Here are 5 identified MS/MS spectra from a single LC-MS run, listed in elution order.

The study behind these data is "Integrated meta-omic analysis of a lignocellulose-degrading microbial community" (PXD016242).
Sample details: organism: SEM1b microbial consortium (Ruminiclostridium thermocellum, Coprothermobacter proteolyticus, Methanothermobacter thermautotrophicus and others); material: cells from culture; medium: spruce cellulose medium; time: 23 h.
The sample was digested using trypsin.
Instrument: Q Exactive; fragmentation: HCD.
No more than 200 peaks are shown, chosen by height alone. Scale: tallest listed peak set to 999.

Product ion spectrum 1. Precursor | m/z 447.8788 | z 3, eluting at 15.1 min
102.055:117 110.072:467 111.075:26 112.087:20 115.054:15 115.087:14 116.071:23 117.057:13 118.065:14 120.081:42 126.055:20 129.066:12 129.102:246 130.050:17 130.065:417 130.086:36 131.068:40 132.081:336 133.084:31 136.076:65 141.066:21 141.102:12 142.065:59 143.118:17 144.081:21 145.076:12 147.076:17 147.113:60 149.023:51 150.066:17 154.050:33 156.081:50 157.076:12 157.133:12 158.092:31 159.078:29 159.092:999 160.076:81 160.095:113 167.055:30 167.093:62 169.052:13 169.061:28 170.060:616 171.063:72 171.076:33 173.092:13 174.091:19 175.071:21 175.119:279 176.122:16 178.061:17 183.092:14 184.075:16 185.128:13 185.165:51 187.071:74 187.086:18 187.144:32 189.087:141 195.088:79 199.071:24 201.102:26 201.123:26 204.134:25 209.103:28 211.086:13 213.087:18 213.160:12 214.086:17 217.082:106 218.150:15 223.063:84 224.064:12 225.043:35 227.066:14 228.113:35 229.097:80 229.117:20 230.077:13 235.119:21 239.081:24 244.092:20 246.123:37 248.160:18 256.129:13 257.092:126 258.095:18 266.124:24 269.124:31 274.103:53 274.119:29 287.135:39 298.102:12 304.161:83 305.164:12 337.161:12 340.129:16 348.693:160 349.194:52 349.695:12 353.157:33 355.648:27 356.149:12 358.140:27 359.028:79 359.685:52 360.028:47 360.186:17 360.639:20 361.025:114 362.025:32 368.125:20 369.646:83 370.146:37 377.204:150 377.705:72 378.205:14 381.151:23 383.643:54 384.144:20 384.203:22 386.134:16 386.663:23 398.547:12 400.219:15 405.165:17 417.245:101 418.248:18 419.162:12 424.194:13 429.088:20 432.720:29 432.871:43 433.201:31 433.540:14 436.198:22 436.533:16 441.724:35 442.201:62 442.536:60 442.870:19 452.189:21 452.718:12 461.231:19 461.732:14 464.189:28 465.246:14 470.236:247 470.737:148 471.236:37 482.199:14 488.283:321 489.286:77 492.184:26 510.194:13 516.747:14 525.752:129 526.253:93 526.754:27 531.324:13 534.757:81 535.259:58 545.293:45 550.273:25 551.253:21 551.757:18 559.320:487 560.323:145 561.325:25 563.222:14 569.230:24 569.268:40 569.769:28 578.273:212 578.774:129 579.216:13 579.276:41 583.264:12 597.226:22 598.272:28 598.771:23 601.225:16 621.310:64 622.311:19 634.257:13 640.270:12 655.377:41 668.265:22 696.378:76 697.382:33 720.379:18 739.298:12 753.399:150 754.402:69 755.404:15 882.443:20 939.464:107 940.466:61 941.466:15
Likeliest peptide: WSEGEGHAAIER
ID confidence: 99%
Peak annotations: y(1) = 175.119; y(2) = 304.161; y(3) = 417.245; y(4) = 488.283; y(5) = 559.320; y(6) = 696.378; y(6)²⁺ = 348.693; y(7) = 753.399; y(7)²⁺ = 377.204; y(8) = 882.443; y(8)²⁺ = 441.724; y(9) = 939.464; y(9)²⁺ = 470.236; y(10)²⁺ = 534.757; y(11)²⁺ = 578.273; b(2) = 274.119; y(1)-NH3 = 158.092; y(2)-NH3 = 287.135; y(3)-NH3 = 400.219; y(8)-H2O²⁺ = 432.720; y(9)-H2O²⁺ = 461.231; y(10)-H2O²⁺ = 525.752; y(11)-H2O²⁺ = 569.268; a(2) = 246.123; precursor-NH3³⁺ = 442.201; internal-AI-CO = 157.133; internal-EG-CO = 159.078; internal-GH-CO = 167.093; internal-EG-H2O = 169.061; internal-AI = 185.128; internal-EG = 187.071; internal-SE-CO = 189.087; internal-GH = 195.088; internal-SE-H2O = 199.071; internal-HA = 209.103; internal-SE = 217.082; internal-GEG = 244.092; internal-GHA = 266.124; internal-SEG = 274.103; internal-GHAA = 337.161; internal-GEGH = 381.151; immonium E = 102.055; immonium H = 110.072; immonium R-NH3 = 112.087; immonium W = 159.092; immonium H M+1 = 111.075; immonium W M+1 = 160.095; y(1) M+1 = 176.122; y(2) M+1 = 305.164; y(6)²⁺ M+1 = 349.194; y(6)²⁺ M+2 = 349.695; y(7)²⁺ M+1 = 377.705; y(7)²⁺ M+2 = 378.205; y(3) M+1 = 418.248; precursor-NH3³⁺ M+1 = 442.536; precursor-NH3³⁺ M+2 = 442.870; y(9)-H2O²⁺ M+1 = 461.732; y(9)²⁺ M+1 = 470.737; y(9)²⁺ M+2 = 471.236; y(4) M+1 = 489.286; y(10)-H2O²⁺ M+1 = 526.253; y(10)-H2O²⁺ M+2 = 526.754; y(10)²⁺ M+1 = 535.259; y(5) M+1 = 560.323; y(5) M+2 = 561.325; y(11)-H2O²⁺ M+1 = 569.769; y(11)²⁺ M+1 = 578.774; y(11)²⁺ M+2 = 579.276; y(6) M+1 = 697.382; y(7) M+1 = 754.402; y(7) M+2 = 755.404; y(9) M+1 = 940.466; y(9) M+2 = 941.466

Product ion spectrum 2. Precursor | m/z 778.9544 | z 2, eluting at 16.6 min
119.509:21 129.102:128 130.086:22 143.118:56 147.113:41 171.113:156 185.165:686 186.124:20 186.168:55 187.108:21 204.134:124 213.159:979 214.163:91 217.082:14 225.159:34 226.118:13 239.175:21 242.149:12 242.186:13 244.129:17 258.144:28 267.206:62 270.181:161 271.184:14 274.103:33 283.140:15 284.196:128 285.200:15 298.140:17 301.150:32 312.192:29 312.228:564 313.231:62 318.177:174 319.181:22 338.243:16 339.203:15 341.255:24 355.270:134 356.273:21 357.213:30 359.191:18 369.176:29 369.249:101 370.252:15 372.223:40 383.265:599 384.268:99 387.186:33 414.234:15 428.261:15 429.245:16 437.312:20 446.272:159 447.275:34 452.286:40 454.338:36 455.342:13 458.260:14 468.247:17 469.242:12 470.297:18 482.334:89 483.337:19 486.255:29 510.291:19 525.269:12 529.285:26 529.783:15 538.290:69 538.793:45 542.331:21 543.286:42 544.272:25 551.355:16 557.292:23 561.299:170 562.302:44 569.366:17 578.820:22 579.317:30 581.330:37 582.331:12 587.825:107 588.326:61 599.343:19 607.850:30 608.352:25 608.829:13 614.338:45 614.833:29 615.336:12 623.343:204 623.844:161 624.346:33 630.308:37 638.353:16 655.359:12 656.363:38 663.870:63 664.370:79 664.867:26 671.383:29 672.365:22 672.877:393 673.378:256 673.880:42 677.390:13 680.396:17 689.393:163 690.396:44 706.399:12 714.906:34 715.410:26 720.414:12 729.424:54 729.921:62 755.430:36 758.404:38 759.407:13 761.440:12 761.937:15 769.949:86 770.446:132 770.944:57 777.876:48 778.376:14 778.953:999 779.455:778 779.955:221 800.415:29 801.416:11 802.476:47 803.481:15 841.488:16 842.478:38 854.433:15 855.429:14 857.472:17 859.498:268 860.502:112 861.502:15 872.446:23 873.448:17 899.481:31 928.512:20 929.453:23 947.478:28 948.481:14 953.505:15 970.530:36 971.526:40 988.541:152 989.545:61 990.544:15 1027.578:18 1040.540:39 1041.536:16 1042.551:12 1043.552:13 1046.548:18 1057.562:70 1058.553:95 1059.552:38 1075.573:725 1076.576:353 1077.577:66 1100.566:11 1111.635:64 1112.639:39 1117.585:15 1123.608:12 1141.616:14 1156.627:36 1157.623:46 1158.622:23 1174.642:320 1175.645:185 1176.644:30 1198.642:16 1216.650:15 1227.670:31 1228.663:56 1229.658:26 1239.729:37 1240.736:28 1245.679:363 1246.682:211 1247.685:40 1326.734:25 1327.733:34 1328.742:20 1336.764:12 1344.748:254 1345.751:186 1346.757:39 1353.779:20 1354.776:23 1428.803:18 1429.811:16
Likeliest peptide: VIVAVSEGIKDKNGK
ID confidence: 99%
Peak annotations: y(1) = 147.113; y(2) = 204.134; y(3) = 318.177; y(4) = 446.272; y(5) = 561.299; y(6) = 689.393; y(7) = 802.476; y(8) = 859.498; y(9) = 988.541; y(10) = 1075.573; y(10)²⁺ = 538.290; y(11) = 1174.642; y(11)²⁺ = 587.825; y(12) = 1245.679; y(12)²⁺ = 623.343; y(13) = 1344.748; y(13)²⁺ = 672.877; y(14)²⁺ = 729.424; b(2) = 213.159; b(3) = 312.228; b(4) = 383.265; b(5) = 482.334; b(6) = 569.366; b(8) = 755.430; b(11) = 1111.635; b(12) = 1239.729; b(13) = 1353.779; b(13)²⁺ = 677.390; y(1)-H2O = 129.102; y(1)-NH3 = 130.086; y(2)-H2O = 186.124; y(2)-NH3 = 187.108; y(3)-NH3 = 301.150; y(4)-H2O = 428.261; y(4)-NH3 = 429.245; y(5)-H2O = 543.286; y(5)-NH3 = 544.272; y(6)-H2O = 671.383; y(6)-NH3 = 672.365; y(8)-H2O = 841.488; y(8)-NH3 = 842.478; y(9)-H2O = 970.530; y(10)-H2O = 1057.562; y(10)-NH3 = 1058.553; y(10)-H2O²⁺ = 529.285; y(11)-H2O = 1156.627; y(11)-NH3 = 1157.623; y(11)-H2O²⁺ = 578.820; y(11)-NH3²⁺ = 579.317; y(12)-H2O = 1227.670; y(12)-NH3 = 1228.663; y(12)-H2O²⁺ = 614.338; y(13)-H2O = 1326.734; y(13)-H2O²⁺ = 663.870; y(13)-NH3²⁺ = 664.370; y(14)-H2O²⁺ = 720.414; b(6)-H2O = 551.355; b(7)-H2O = 680.396; a(2) = 185.165; a(4) = 355.270; a(5) = 454.338; precursor-H2O²⁺ = 769.949; precursor-NH3²⁺ = 770.446; precursor²⁺ = 778.953; internal-VA-CO = 143.118; internal-VA = 171.113; internal-SE = 217.082; internal-IK = 242.186; internal-KD = 244.129; internal-AVS = 258.144; internal-VAV = 270.181; internal-SEG = 274.103; internal-IVA = 284.196; internal-IKD = 357.213; internal-KDK = 372.223; internal-AVSE = 387.186; internal-GIKD = 414.234; a(2) M+1 = 186.168; b(2) M+1 = 214.163; internal-VAV M+1 = 271.184; internal-IVA M+1 = 285.200; b(3) M+1 = 313.231; y(3) M+1 = 319.181; a(4) M+1 = 356.273; b(4) M+1 = 384.268; y(4) M+1 = 447.275; a(5) M+1 = 455.342; b(5) M+1 = 483.337; y(10)-H2O²⁺ M+1 = 529.783; y(10)²⁺ M+1 = 538.793; y(5) M+1 = 562.302; y(11)²⁺ M+1 = 588.326; y(12)²⁺ M+1 = 623.844; y(12)²⁺ M+2 = 624.346; y(13)-NH3²⁺ M+1 = 664.867; y(13)²⁺ M+1 = 673.378; y(13)²⁺ M+2 = 673.880; y(6) M+1 = 690.396; y(14)²⁺ M+1 = 729.921; precursor-NH3²⁺ M+1 = 770.944; precursor²⁺ M+1 = 779.455; precursor²⁺ M+2 = 779.955; y(7) M+1 = 803.481; y(8) M+1 = 860.502; y(8) M+2 = 861.502; y(9)-H2O M+1 = 971.526; y(9) M+1 = 989.545; y(9) M+2 = 990.544; y(10)-NH3 M+1 = 1059.552; y(10) M+1 = 1076.576; y(10) M+2 = 1077.577; b(11) M+1 = 1112.639; y(11)-NH3 M+1 = 1158.622; y(11) M+1 = 1175.645; y(11) M+2 = 1176.644; y(12)-NH3 M+1 = 1229.658; b(12) M+1 = 1240.736; y(12) M+1 = 1246.682; y(12) M+2 = 1247.685; y(13)-H2O M+1 = 1327.733; y(13)-H2O M+2 = 1328.742; y(13) M+1 = 1345.751; y(13) M+2 = 1346.757; b(13) M+1 = 1354.776

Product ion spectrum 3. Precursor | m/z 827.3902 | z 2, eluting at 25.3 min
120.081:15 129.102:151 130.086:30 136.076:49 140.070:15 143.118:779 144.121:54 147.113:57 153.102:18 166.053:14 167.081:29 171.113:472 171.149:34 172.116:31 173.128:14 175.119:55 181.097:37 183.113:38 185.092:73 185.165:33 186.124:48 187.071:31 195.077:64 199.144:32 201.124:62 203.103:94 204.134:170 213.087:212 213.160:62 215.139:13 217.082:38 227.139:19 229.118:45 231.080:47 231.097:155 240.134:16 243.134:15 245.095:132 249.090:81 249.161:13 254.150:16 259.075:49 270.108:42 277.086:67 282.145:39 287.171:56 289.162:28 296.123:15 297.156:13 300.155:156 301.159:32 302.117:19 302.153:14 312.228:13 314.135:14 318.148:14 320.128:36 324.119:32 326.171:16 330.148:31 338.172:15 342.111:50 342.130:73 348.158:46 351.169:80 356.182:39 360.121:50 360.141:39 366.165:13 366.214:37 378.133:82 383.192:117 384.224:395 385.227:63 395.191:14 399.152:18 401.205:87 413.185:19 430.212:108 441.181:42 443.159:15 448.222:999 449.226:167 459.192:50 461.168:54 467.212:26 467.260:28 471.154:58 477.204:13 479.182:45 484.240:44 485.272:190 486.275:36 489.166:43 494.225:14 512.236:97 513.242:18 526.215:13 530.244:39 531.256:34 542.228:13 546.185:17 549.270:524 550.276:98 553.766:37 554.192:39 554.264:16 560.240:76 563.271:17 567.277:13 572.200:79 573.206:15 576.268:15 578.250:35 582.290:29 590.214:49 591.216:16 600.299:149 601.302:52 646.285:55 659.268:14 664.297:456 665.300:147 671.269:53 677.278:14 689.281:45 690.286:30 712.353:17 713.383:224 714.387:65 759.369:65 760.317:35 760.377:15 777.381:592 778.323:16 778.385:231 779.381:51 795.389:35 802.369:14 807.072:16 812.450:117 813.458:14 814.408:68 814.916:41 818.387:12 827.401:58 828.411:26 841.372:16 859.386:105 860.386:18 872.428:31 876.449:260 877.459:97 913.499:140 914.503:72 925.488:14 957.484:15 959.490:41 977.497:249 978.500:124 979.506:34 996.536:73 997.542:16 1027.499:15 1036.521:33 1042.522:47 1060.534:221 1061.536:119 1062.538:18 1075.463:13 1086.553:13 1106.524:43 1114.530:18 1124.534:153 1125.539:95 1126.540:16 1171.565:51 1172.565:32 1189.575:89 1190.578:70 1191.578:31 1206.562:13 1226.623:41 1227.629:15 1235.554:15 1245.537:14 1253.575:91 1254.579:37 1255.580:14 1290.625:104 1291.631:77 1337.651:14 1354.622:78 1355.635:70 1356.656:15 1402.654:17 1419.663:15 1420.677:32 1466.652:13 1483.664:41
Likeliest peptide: GIETEM[+15.9949]TVIDTPM[+15.9949]GK
ID confidence: 99%
Peak annotations: y(1) = 147.113; y(2) = 204.134; y(3) = 351.169; y(4) = 448.222; y(5) = 549.270; y(6) = 664.297; y(7) = 777.381; y(8) = 876.449; y(9) = 977.497; y(10) = 1124.534; y(11) = 1253.575; y(12) = 1354.622; y(13) = 1483.664; b(2) = 171.113; b(3) = 300.155; b(4) = 401.205; b(5) = 530.244; b(6) = 677.278; b(7) = 778.323; b(11) = 1206.562; y(1)-H2O = 129.102; y(1)-NH3 = 130.086; y(2)-H2O = 186.124; y(3)-CH4SO = 287.171; y(4)-CH4SO = 384.224; y(5)-CH4SO = 485.272; y(5)-H2O = 531.256; y(6)-CH4SO = 600.299; y(6)-H2O = 646.285; y(7)-CH4SO = 713.383; y(7)-H2O = 759.369; y(8)-CH4SO = 812.450; y(8)-NH3²⁺ = 430.212; y(9)-CH4SO = 913.499; y(9)-H2O = 959.490; y(10)-CH4SO = 1060.534; y(10)-H2O = 1106.524; y(10)-H2O²⁺ = 553.766; y(11)-CH4SO = 1189.575; y(11)-H2O = 1235.554; y(12)-CH4SO = 1290.625; y(13)-CH4SO = 1419.663; b(2)-H2O = 153.102; b(3)-H2O = 282.145; b(4)-H2O = 383.192; b(5)-H2O = 512.236; b(6)-H2O = 659.268; b(7)-H2O = 760.317; b(8)-H2O = 859.386; a(2) = 143.118; precursor-CH4SO²⁺ = 795.389; precursor-H2O²⁺ = 818.387; internal-TV-CO = 173.128; internal-TV-H2O = 183.113; internal-VI-CO = 185.165; internal-TV = 201.124; internal-ET-CO = 203.103; internal-ET-H2O = 213.087; internal-VI = 213.160; internal-IE-CO = 215.139; internal-DT = 217.082; internal-ID = 229.118; internal-M[+15.9949]T-H2O = 231.080; internal-ET = 231.097; internal-IE = 243.134; internal-PM[+15.9949] = 245.095; internal-M[+15.9949]T = 249.090; internal-EM[+15.9949]-H2O = 259.075; internal-EM[+15.9949] = 277.086; internal-DTP-H2O = 296.123; internal-PM[+15.9949]G = 302.117; internal-DTP = 314.135; internal-M[+15.9949]TV-H2O = 330.148; internal-ETE-H2O = 342.130; internal-M[+15.9949]TV = 348.158; internal-TEM[+15.9949]-H2O = 360.121; internal-ETE = 360.141; internal-TEM[+15.9949] = 378.133; internal-DTPM[+15.9949] = 461.168; internal-EM[+15.9949]TV = 477.204; internal-TEM[+15.9949]T = 479.182; a(2) M+1 = 144.121; b(2) M+1 = 172.116; b(3) M+1 = 301.159; y(4)-CH4SO M+1 = 385.227; y(4) M+1 = 449.226; y(5)-CH4SO M+1 = 486.275; b(5)-H2O M+1 = 513.242; y(5) M+1 = 550.276; y(10)-H2O²⁺ M+1 = 554.264; y(6)-CH4SO M+1 = 601.302; y(6) M+1 = 665.300; y(7)-CH4SO M+1 = 714.387; y(7)-H2O M+1 = 760.377; y(7) M+1 = 778.385; y(8)-CH4SO M+1 = 813.458; b(8)-H2O M+1 = 860.386; y(8) M+1 = 877.459; y(9)-CH4SO M+1 = 914.503; y(9) M+1 = 978.500; y(9) M+2 = 979.506; y(10)-CH4SO M+1 = 1061.536; y(10)-CH4SO M+2 = 1062.538; y(10) M+1 = 1125.539; y(10) M+2 = 1126.540; y(11)-CH4SO M+1 = 1190.578; y(11)-CH4SO M+2 = 1191.578; y(11) M+1 = 1254.579; y(11) M+2 = 1255.580; y(12)-CH4SO M+1 = 1291.631; y(12) M+1 = 1355.635

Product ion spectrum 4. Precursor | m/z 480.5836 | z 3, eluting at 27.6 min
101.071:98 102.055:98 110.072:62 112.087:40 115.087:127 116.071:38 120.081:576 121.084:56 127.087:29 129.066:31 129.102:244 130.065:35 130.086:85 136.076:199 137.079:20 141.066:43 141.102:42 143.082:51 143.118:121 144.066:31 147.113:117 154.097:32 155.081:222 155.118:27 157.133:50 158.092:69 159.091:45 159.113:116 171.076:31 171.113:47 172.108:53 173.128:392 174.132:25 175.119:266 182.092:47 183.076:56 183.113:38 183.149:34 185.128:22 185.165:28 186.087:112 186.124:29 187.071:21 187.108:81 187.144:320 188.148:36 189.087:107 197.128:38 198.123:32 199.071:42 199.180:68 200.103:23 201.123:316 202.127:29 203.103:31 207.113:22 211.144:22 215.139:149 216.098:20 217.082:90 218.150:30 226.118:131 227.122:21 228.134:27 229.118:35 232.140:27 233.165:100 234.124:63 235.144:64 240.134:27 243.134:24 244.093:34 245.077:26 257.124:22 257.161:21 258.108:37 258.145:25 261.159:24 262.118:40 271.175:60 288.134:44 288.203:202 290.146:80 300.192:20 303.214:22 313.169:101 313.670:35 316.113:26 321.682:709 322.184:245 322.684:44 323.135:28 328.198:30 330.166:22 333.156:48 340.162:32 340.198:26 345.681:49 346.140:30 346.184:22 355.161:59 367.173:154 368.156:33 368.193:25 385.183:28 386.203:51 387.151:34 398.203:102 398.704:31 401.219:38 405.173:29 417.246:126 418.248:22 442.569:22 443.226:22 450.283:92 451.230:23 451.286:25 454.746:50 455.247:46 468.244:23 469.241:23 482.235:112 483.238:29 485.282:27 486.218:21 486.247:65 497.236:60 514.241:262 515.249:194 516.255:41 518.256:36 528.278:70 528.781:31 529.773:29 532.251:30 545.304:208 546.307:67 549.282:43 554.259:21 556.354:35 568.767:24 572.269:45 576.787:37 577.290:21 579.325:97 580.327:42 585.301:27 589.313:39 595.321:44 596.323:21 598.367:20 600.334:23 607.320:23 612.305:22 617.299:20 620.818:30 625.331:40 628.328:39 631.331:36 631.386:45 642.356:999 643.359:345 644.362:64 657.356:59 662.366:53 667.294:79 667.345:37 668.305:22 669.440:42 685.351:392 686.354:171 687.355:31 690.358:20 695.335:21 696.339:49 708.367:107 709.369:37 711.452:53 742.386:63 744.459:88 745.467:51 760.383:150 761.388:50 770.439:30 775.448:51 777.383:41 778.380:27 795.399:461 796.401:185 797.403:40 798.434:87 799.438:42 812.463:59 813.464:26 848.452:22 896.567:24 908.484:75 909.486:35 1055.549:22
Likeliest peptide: QAANFLSEEFRK
ID confidence: 99%
Peak annotations: y(1) = 147.113; y(2) = 303.214; y(3) = 450.283; y(4) = 579.325; y(5) = 708.367; y(6) = 795.399; y(6)²⁺ = 398.203; y(7) = 908.484; y(7)²⁺ = 454.746; y(8) = 1055.549; y(8)²⁺ = 528.278; y(9)²⁺ = 585.301; y(10)²⁺ = 620.818; b(2) = 200.103; b(4) = 385.183; b(5) = 532.251; y(1)-H2O = 129.102; y(1)-NH3 = 130.086; y(5)-H2O = 690.358; y(5)-H2O²⁺ = 345.681; y(6)-H2O = 777.383; y(9)-NH3²⁺ = 576.787; y(10)-NH3²⁺ = 612.305; b(2)-H2O = 182.092; b(2)-NH3 = 183.076; b(4)-H2O = 367.173; b(4)-NH3 = 368.156; b(5)-H2O = 514.241; a(1) = 101.071; a(2) = 172.108; internal-AAN = 257.124; internal-ANF = 333.156; immonium E = 102.055; immonium R-NH3 = 112.087; immonium F = 120.081; immonium F M+1 = 121.084; y(5)-H2O²⁺ M+1 = 346.184; y(6)²⁺ M+1 = 398.704; y(3) M+1 = 451.286; y(7)²⁺ M+1 = 455.247; y(8)²⁺ M+1 = 528.781; y(9)-NH3²⁺ M+1 = 577.290; y(4) M+1 = 580.327; y(5) M+1 = 709.369; y(6)-H2O M+1 = 778.380; y(6) M+1 = 796.401; y(6) M+2 = 797.403; y(7) M+1 = 909.486
Apparently also in the isolation window: SIELIDDR (2+, m/z 480.75): y(1) = 175.119; b(2) = 201.123; y(2) = 290.146; b(3) = 330.166; y(3) = 405.173; y(4) = 518.256; y(6) = 760.383

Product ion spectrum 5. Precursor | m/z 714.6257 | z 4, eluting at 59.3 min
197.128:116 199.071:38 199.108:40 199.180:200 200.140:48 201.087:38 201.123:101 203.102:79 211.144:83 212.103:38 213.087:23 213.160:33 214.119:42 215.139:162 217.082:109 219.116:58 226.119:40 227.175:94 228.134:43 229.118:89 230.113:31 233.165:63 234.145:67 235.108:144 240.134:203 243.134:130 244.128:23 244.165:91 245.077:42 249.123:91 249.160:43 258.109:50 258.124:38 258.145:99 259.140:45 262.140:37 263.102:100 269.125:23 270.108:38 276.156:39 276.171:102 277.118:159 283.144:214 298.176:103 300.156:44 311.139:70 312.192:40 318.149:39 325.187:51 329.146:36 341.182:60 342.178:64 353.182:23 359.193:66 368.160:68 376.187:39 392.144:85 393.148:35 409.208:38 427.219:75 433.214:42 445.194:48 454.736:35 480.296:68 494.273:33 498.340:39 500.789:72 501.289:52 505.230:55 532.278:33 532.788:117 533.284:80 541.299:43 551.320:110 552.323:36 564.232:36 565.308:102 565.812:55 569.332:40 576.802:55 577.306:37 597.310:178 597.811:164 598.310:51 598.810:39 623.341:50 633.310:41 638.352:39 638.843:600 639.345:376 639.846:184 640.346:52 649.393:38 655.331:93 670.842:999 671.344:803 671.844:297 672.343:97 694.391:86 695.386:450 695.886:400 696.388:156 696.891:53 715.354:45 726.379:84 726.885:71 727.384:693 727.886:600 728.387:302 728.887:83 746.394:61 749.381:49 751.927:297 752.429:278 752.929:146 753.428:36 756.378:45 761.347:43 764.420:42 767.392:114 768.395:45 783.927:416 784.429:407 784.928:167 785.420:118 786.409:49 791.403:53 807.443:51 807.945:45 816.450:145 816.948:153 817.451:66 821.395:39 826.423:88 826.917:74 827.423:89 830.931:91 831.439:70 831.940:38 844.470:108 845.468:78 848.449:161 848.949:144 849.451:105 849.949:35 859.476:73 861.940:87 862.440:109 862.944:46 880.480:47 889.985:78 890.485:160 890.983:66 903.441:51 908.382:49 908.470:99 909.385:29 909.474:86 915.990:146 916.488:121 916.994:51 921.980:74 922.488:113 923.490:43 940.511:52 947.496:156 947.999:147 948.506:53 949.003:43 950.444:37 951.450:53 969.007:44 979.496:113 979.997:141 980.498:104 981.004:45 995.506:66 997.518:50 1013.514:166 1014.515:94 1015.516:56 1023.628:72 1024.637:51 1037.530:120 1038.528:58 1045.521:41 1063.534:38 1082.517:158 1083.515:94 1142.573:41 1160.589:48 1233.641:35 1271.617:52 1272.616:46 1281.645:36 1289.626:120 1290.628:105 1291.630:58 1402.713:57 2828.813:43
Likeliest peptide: EKTPLSEIDFELIFERPGLM[+15.9949]AFTR
ID confidence: 99%
Peak annotations: y(2) = 276.171; y(4) = 494.273; y(8) = 908.470; y(8)²⁺ = 454.736; y(9)²⁺ = 532.788; y(10)²⁺ = 597.310; y(11)²⁺ = 670.842; y(12)²⁺ = 727.384; y(13)²⁺ = 783.927; y(14)²⁺ = 848.449; y(15)²⁺ = 921.980; y(16)²⁺ = 979.496; b(2) = 258.145; b(3) = 359.193; b(5) = 569.332; b(9) = 1013.514; b(10) = 1160.589; b(11) = 1289.626; b(12) = 1402.713; y(2)-NH3 = 259.140; y(5)-CH4SO = 577.306; y(8)-CH4SO = 844.470; y(9)-CH4SO²⁺ = 500.789; y(10)-CH4SO²⁺ = 565.308; y(11)-CH4SO²⁺ = 638.843; y(12)-CH4SO²⁺ = 695.386; y(13)-CH4SO²⁺ = 751.927; y(14)-CH4SO²⁺ = 816.450; y(15)-CH4SO²⁺ = 889.985; y(16)-CH4SO²⁺ = 947.496; b(2)-H2O = 240.134; b(3)-H2O = 341.182; b(5)-H2O = 551.320; b(6)-H2O = 638.352; b(7)-H2O = 767.392; b(8)-H2O = 880.480; b(9)-H2O = 995.506; b(10)-H2O = 1142.573; b(11)-H2O = 1271.617; b(22)-H2O²⁺ = 1281.645; internal-PLS = 298.176; internal-TPL = 312.192; internal-GLM[+15.9949] = 318.149; internal-IDF = 376.187; internal-DFE = 392.144; internal-PLSE = 427.219; internal-SEID = 445.194; internal-EIDF = 505.230; internal-PGLM[+15.9949]AF = 633.310; internal-PLSEID = 655.331; internal-DFE M+1 = 393.148; y(9)-CH4SO²⁺ M+1 = 501.289; b(5)-H2O M+1 = 552.323; y(10)-CH4SO²⁺ M+1 = 565.812; y(10)²⁺ M+1 = 597.811; y(10)²⁺ M+2 = 598.310; y(10)²⁺ M+3 = 598.810; y(11)-CH4SO²⁺ M+1 = 639.345; y(11)-CH4SO²⁺ M+2 = 639.846; y(11)-CH4SO²⁺ M+3 = 640.346; y(11)²⁺ M+1 = 671.344; y(11)²⁺ M+2 = 671.844; y(11)²⁺ M+3 = 672.343; y(12)-CH4SO²⁺ M+1 = 695.886; y(12)-CH4SO²⁺ M+2 = 696.388; y(12)-CH4SO²⁺ M+3 = 696.891; y(12)²⁺ M+1 = 727.886; y(12)²⁺ M+2 = 728.387; y(12)²⁺ M+3 = 728.887; y(13)-CH4SO²⁺ M+1 = 752.429; y(13)-CH4SO²⁺ M+2 = 752.929; y(13)-CH4SO²⁺ M+3 = 753.428; b(7)-H2O M+1 = 768.395; y(13)²⁺ M+1 = 784.429; y(13)²⁺ M+2 = 784.928; y(14)-CH4SO²⁺ M+1 = 816.948; y(14)-CH4SO²⁺ M+2 = 817.451; y(8)-CH4SO M+1 = 845.468; y(14)²⁺ M+1 = 848.949; y(14)²⁺ M+2 = 849.451; y(14)²⁺ M+3 = 849.949; y(15)-CH4SO²⁺ M+1 = 890.485; y(15)-CH4SO²⁺ M+2 = 890.983; y(8) M+1 = 909.474; y(15)²⁺ M+1 = 922.488; y(16)-CH4SO²⁺ M+1 = 947.999; y(16)-CH4SO²⁺ M+2 = 948.506; y(16)-CH4SO²⁺ M+3 = 949.003; y(16)²⁺ M+1 = 979.997; y(16)²⁺ M+2 = 980.498; y(16)²⁺ M+3 = 981.004; b(9) M+1 = 1014.515; b(9) M+2 = 1015.516; b(11)-H2O M+1 = 1272.616; b(11) M+1 = 1290.628; b(11) M+2 = 1291.630